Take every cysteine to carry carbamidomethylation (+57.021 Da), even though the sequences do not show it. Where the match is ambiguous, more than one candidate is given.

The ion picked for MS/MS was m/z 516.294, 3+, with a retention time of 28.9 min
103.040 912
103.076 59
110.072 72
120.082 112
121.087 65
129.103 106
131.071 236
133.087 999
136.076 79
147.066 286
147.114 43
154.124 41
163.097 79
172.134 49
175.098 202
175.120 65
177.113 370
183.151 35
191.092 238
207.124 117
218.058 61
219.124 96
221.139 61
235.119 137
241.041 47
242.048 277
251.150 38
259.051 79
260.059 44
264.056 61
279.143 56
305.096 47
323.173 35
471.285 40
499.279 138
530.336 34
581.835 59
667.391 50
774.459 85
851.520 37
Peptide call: LPSSPDVALHLIER [0.90]
Modifications: none | Chemical formula: C69H115N19O21 | Calculated monoisotopic mass: 1545.8515 Da | Matched intensity: 6% | Stretches of unproven order: L1-S4, P5-V7, A8-L9, L11-E13
Ion assignments:
- Imm-H, 110.07
- y1, 175.12
- a2, 183.15
- y4, 530.34
- y10++, 581.84
- y5, 667.39
- y7, 851.52

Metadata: Derived from Zea mays. Sample conditions: strain: Qingnong-11; material: young leaves; time: four-leaf stage; setting: greenhouse, 25 °C; extract: anti-malonyllysine antibody enrichment of tryptic peptides. Proteolytic enzyme: trypsin. Peptides were fragmented with HCD and the spectra were recorded on Q Exactive Plus.